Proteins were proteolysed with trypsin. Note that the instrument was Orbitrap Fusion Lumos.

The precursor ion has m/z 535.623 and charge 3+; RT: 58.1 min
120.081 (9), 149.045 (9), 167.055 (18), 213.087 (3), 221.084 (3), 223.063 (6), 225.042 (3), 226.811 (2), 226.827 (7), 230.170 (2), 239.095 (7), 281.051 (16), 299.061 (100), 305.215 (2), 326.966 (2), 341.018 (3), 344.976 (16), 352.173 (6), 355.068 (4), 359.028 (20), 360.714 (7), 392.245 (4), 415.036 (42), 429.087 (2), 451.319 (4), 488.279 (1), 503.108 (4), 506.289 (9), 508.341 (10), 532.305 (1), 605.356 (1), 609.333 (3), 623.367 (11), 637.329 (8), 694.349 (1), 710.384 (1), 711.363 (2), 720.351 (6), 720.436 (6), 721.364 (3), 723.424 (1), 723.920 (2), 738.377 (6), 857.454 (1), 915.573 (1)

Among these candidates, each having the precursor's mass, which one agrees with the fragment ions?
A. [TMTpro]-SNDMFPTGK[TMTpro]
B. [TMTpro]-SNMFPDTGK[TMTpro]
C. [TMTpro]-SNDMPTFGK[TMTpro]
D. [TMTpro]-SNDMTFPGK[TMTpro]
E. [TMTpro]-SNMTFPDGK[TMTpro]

E - [TMTpro]-SNMTFPDGK[TMTpro]. b and y ion matches: 4 for A, 5 for B, 4 for C, 4 for D and 8 for E.

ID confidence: 99%
Identified fragments:
  623.367 y3+
  508.341 y2+
  120.081 immonium F
  506.289 b2+
  637.329 b3+
  360.714 y4++
  738.377 b4+
  451.319 y1+
  392.245 b1+
  609.333 a3+
  305.215 tag ion
  710.384 a4+
  488.279 b2-H2O+
  605.356 y3-H2O+